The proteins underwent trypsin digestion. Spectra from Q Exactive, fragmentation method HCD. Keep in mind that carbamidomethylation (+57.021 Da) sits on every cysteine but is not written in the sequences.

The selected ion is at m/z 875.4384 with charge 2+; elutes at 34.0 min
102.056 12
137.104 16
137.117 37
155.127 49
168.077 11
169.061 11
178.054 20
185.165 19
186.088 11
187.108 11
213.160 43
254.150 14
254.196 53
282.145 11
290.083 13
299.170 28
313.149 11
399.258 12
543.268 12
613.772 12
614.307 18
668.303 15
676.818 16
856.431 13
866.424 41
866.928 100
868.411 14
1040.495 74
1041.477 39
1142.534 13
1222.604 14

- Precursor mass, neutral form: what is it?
  The value is 1748.862 Da, the product of (m/z − 1.00728) and 2.

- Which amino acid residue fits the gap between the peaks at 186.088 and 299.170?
  For a gap of 113.082, the match is leucine or isoleucine (L/I), with residue mass 113.084.

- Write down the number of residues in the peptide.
  Residue count: 15.

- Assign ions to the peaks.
  866.928  prec-NH3^2+
254.196  y2
155.127  y1
866.424  prec-H2O^2+
137.117  y1-H2O
299.170  b3
614.307  y5
290.083  int. CE
856.431  y7
102.056  Imm-E
543.268  y4
168.077  b2-H2O
186.088  b2
169.061  b2-NH3
282.145  b3-NH3

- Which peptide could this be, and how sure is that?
  QGLETDNK[Label:13C(6)15N(2)]ELACEVK[Label:13C(6)15N(2)]
Probability: 0.99
Other contenders: none

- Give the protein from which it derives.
  Myosin-10 (MYH10, P35580, Homo sapiens), residues 1227 to 1241.

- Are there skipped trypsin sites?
  Zero missed sites.

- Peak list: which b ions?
  b2 and b3.